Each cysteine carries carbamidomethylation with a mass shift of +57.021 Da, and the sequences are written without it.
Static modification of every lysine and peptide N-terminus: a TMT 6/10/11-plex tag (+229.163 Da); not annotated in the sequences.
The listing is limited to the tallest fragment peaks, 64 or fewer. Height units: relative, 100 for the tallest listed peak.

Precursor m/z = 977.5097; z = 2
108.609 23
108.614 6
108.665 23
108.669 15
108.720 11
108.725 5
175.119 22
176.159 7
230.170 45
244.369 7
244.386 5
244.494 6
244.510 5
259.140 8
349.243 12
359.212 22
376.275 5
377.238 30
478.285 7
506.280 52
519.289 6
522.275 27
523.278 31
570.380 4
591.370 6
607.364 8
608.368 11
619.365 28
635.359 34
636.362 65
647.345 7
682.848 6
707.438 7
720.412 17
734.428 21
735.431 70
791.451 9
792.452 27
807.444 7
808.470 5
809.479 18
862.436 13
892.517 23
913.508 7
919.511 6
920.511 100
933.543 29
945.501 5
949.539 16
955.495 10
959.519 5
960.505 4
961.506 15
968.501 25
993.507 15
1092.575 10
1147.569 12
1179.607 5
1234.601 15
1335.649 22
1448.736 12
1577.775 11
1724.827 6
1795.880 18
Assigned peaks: [(175.12, "y1"), (519.29, "y5"), (647.35, "y7"), (862.44, "y9"), (961.51, "y10"), (1147.57, "y12"), (1234.60, "y13"), (1335.65, "y14"), (1448.74, "y15"), (1577.78, "y16"), (377.24, "b1"), (506.28, "b2"), (619.37, "b3"), (720.41, "b4"), (807.44, "b5"), (993.51, "b7"), (1092.58, "b8"), (1179.61, "b9"), (259.14, "y2-NH3"), (349.24, "a1"), (478.29, "a2"), (591.37, "a3"), (968.50, "p-H2O 2+"), (230.17, "cleaved tag")]
Best hit: FEITSGEVSQGASGVTR
Confidence: very strong, 99%
Lower-ranked matches: none found
Chemical formula: C80[13C]4H137N22[15N]O30; Error: +2.2 ppm; Explained intensity: 36%; Order taken from the database: G6-E7, G11-A12, S13-T16

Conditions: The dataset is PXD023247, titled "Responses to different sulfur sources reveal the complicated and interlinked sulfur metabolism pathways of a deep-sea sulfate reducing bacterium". In terms of species, the sample is from Oceanidesulfovibrio marinus. Sample conditions: run type: fraction series; strain: CS1; material: cells. The protease used was trypsin. Note that the data were acquired on Q Exactive Plus with HCD fragmentation.